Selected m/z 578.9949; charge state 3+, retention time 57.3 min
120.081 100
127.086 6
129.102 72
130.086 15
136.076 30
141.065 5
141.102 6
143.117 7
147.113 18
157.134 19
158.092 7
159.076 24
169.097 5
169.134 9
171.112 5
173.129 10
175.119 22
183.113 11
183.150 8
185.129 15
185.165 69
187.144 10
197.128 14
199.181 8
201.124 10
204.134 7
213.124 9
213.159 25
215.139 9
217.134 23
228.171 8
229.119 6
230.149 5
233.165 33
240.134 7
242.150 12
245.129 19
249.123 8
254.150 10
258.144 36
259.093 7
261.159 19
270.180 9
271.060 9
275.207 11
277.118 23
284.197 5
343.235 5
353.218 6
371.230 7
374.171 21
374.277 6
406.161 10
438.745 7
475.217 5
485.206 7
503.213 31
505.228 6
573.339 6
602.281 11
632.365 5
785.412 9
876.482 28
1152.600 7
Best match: VLTGVLFEPFEEVKK [confident]
Modifications: none | Calculated monoisotopic mass: 1733.9604 Da | Share of listed intensity explained: 52% | Bonds covered: 8 of 14 | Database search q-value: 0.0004 | Order not shown by the fragments: V1-L2, T3-G4, V5-L6, F7-E8, P9-F10
Peak identities:
y1	147.11
y2	275.21
y3	374.28
y5	632.37
y7	876.48
y7(2+)	438.75
y9	1152.60
b2	213.16
b4	371.23
y1-H2O	129.10
y1-NH3	130.09
b4-H2O	353.22
a2	185.17
a4	343.24
int(TGV-H2O)	240.13
int(TGV)	258.14
int(GVL)	270.18
int(FEP)	374.17
int(FEE)	406.16
int(EPFE)	503.21
int(FEEV)	505.23
int(PFEEV)	602.28
imm. F	120.08

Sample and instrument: The sample was digested using trypsin. Peptide fragmentation: HCD.